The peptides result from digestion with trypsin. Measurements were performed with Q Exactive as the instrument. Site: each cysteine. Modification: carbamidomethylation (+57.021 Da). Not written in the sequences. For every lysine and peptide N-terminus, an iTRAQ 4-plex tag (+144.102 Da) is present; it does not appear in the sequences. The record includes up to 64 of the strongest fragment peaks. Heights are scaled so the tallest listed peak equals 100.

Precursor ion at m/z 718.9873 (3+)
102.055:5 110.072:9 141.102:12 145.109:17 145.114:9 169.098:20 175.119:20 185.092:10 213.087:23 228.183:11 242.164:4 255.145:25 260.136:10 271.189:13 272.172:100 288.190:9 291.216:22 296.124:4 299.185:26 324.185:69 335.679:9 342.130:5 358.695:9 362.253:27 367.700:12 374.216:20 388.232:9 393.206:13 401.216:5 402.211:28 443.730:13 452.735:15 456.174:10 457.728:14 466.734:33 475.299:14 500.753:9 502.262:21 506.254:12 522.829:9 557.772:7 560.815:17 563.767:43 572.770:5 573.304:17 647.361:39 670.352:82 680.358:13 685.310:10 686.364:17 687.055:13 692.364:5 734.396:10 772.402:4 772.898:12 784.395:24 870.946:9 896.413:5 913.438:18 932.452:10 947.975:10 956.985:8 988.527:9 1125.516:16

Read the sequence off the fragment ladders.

From precursor m/z 718.9873 and charge 3+, the neutral mass comes to 2153.940 Da.

y ions in order from the C-terminus, measured from water plus a proton (19.018):
y1 175.119: +156.101 = R
y2 272.172: +97.053 = P
y3 401.216: +129.044 = E
y4 502.262: +101.046 = T
y5 573.304: +71.042 = A
y6 670.352: +97.048 = P
y7 784.395: +114.043 = N
y8 913.438: +129.043 = E
y10 1125.516: +212.078 = a gap, perhaps D + P
The last y ion falls 1029.43 short of MH+, which corresponds to a gap (residues unknown)

b series | from N-terminus | start H+ (1.007):
b1 260.136: +259.129 = D with the terminal +144.10
b3 647.361: +387.225 = a gap, perhaps D + K(+144.10)
b4 734.396: +87.035 = S

Given the precursor mass, the b ion at 734.396 and the y ion at 1125.516 break bonds that are 296.04 apart: a gap (residues unknown)

These singly charged ions give only part of the sequence: D(387.225 Da)S(296.04 Da)(212.078 Da)ENPATEPR.

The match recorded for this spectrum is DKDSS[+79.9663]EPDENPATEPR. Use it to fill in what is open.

The gap of 387.225 is K[+144.1021]D, calculated 387.224.
The gap of 296.04 is S[+79.9663]E, calculated 296.041.
The gap of 212.078 is PD, calculated 212.080.
Peptide mass: 2153.936 Da (calculated).

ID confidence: fairly confident, 95%
Peak identities: 272.17 -> y2; 670.35 -> y6; 324.19 -> b3++; 647.36 -> b3; 466.73 -> b6-H3PO4++; 402.21 -> b5-H3PO4++; 255.15 -> y2-NH3; 784.40 -> y7; 213.09 -> int. PD; 502.26 -> y4; 175.12 -> y1; 169.10 -> int. PA; 913.44 -> y8; 573.30 -> y5; 145.11 -> tag ion; 1125.52 -> y10; 141.10 -> int. PA-CO; 367.70 -> b4++; 260.14 -> b1; 932.45 -> b6-H3PO4; 456.17 -> int. PDEN; 185.09 -> int. PD-CO; 734.40 -> b4; 388.23 -> int. KD; 358.70 -> b4-H2O++; 335.68 -> y6++; 572.77 -> b8-H3PO4++; 342.13 -> int. EPD; 102.06 -> immonium E; 401.22 -> y3; 896.41 -> y8-NH3